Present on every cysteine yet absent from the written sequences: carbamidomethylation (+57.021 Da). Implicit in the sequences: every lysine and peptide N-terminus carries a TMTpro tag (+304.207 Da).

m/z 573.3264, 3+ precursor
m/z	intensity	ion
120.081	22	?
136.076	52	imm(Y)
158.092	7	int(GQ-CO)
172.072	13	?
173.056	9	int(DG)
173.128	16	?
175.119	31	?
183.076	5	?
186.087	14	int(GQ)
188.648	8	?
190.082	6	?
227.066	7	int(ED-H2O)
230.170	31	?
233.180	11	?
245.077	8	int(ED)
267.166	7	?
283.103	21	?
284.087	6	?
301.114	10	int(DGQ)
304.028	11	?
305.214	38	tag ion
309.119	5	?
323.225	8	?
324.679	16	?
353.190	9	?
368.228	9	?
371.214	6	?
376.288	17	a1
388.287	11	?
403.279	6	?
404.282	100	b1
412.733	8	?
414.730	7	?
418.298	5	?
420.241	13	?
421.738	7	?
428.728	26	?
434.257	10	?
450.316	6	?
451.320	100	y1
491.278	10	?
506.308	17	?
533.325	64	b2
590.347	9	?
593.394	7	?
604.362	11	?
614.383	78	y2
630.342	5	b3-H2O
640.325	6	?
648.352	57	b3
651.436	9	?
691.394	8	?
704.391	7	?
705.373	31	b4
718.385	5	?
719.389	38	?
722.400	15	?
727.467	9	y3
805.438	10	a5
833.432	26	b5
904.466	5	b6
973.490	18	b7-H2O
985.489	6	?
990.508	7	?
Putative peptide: VEDGQASLYK, almost certain, 99%
Formula: C64[13C]14H126N14[15N]4O24 | Error: +1.8 ppm | Bond coverage: 9 of 9 | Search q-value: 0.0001 | Protein match: Flavin-containing monooxygenase 1 (Fmo1, P36365) | Observed mass: 1716.957 Da

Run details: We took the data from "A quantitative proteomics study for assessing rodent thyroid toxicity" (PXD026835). Sample origin: Rattus norvegicus. Proteins were proteolysed with trypsin. Run on Q Exactive HF, fragmented with HCD.